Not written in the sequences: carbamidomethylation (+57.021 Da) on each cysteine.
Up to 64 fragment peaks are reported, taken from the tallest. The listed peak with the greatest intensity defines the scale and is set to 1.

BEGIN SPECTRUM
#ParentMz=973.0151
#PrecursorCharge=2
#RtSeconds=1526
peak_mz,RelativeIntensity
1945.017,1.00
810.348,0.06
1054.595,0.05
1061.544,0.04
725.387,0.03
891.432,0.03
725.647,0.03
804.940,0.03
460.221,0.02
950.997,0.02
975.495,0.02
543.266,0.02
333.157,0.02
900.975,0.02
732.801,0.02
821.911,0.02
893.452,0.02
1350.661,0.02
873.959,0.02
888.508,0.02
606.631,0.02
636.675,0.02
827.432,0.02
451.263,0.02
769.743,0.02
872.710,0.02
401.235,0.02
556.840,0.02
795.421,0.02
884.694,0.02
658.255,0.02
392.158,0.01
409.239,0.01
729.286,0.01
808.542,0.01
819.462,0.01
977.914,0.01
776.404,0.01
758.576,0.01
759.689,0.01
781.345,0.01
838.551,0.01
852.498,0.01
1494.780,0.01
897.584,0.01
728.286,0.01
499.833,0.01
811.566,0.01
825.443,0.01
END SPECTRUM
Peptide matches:
1. TVHITSHDPAPPPVSYVK, 50%
Peak identities: 1945.017 is precursor, 1054.595 is y10, 725.387 is b14 2+, 891.432 is b8, 1350.661 is b13, 451.263 is b4, 795.421 is y15-H2O 2+, 409.239 is y3, 776.404 is b7, 1494.780 is y14

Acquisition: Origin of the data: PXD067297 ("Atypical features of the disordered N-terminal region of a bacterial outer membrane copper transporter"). The sample derives from Caulobacter vibrioides NA1000. Experimental condition: strain: NA1000; medium: PYE. Cleaved with trypsin. These spectra were measured on timsTOF Pro.